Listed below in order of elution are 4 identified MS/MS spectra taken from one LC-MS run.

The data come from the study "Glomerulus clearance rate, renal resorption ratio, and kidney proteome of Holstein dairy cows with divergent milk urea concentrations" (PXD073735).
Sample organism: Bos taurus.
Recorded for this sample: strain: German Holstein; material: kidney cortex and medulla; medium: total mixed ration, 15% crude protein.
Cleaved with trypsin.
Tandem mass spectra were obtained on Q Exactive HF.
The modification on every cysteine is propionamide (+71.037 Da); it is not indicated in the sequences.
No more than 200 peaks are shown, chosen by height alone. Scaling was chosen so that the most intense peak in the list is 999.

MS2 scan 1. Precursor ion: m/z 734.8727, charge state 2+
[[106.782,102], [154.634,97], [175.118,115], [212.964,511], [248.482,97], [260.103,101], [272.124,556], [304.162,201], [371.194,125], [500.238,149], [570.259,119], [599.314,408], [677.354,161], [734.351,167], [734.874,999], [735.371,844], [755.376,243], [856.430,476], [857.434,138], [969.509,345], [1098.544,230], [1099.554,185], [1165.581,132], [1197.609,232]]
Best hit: DGVVEITGKHEER
Confidence: 99%
Other possibilities: -
Theoretical neutral mass: 1467.7318 Da; Mass error: -0.6 ppm; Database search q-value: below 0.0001; Protein match: Heat shock protein beta-1 (HSPB1, Q3T149); Residues: 111-123; Species: Bos taurus; Residues the ladder does not order: G2-V3, G8-K9, H10-E11
What each peak is: 175.118 -> y1, 272.124 -> b3, 304.162 -> y2, 371.194 -> b4, 500.238 -> b5, 570.259 -> y4, 599.314 -> y10^2, 677.354 -> y12^2, 734.874 -> prec^2, 735.371 -> prec^2 M+1, 755.376 -> y6, 856.430 -> y7, 857.434 -> y7 M+1, 969.509 -> y8, 1098.544 -> y9, 1099.554 -> y9 M+1, 1165.581 -> b11, 1197.609 -> y10

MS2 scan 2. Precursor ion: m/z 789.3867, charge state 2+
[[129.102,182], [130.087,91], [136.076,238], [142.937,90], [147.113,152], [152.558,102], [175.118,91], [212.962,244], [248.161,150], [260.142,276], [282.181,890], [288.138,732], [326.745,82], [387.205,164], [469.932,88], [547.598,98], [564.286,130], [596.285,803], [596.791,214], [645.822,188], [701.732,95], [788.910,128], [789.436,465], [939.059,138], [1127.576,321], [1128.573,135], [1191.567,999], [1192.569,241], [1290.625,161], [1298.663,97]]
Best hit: LCVPAM[+15.9949]NVNDSVTK
Confidence: 90%
Other possibilities: -
Theoretical neutral mass: 1576.7589 Da; Mass error: -0.0 ppm; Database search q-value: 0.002; Residues the ladder does not order: L1-C2, P4-V12
What each peak is: 129.102 -> y1-18, 130.087 -> y1-17, 147.113 -> y1, 248.161 -> y2, 260.142 -> a2, 288.138 -> b2, 387.205 -> b3, 564.286 -> y11-64^2, 596.285 -> y11^2, 596.791 -> y11^2 M+1, 645.822 -> y12^2, 1127.576 -> y11-64, 1128.573 -> y11-64 M+1, 1191.567 -> y11, 1192.569 -> y11 M+1, 1290.625 -> y12

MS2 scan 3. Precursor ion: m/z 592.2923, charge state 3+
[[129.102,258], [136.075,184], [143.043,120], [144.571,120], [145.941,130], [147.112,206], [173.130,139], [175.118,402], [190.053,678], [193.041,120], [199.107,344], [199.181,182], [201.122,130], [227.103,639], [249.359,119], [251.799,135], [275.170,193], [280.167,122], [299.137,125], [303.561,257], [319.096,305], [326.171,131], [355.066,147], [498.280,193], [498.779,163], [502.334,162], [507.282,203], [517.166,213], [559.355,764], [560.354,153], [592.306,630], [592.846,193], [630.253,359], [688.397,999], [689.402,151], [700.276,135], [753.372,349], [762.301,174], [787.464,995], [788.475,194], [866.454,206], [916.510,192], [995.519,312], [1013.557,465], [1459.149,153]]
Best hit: ESGM[+15.9949]NLNPEVEGTLIR
Confidence: 90%
Other possibilities: -
Theoretical neutral mass: 1773.8567 Da; Mass error: -0.9 ppm; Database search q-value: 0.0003; Protein match: Ribosome-recycling factor, mitochondrial (MRRF, Q0VCQ4); Residues: 164-179; Species: Bos taurus; Residues the ladder does not order: E1-N7, T13-I15
What each peak is: 175.118 -> y1, 199.107 -> internal-PE-28, 227.103 -> internal-PE, 326.171 -> internal-PEV, 498.280 -> y9-18^2, 498.779 -> y9-18^2 M+1, 502.334 -> y4, 507.282 -> y9^2, 517.166 -> b5-18, 559.355 -> y5, 560.354 -> y5 M+1, 630.253 -> b6-18, 688.397 -> y6, 689.402 -> y6 M+1, 762.301 -> b7, 787.464 -> y7, 916.510 -> y8, 1013.557 -> y9

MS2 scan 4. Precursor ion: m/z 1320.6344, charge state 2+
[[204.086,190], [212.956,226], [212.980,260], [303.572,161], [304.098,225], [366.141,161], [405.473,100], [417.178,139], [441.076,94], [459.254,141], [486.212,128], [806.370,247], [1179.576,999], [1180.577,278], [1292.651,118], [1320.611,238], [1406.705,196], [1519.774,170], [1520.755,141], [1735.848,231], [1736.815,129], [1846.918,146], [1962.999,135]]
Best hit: CELSSSVQTDINLPYLTMDASGPK
Confidence: 90%
Other possibilities: -
Theoretical neutral mass: 2639.2459 Da; Mass error: +3.2 ppm; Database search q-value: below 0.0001; Protein match: Stress-70 protein, mitochondrial (HSPA9, Q3ZCH0); Residues: 317-340; Species: Bos taurus; Residues the ladder does not order: C1-E2, V7-Q8, T9-D10, P14-L16, T17-D19, A20-K24
What each peak is: 304.098 -> b2, 417.178 -> b3, 459.254 -> y5, 806.370 -> y8, 1179.576 -> y11, 1180.577 -> y11 M+1, 1292.651 -> y12, 1406.705 -> y13, 1519.774 -> y14, 1735.848 -> y16, 1846.918 -> y17-17, 1962.999 -> y18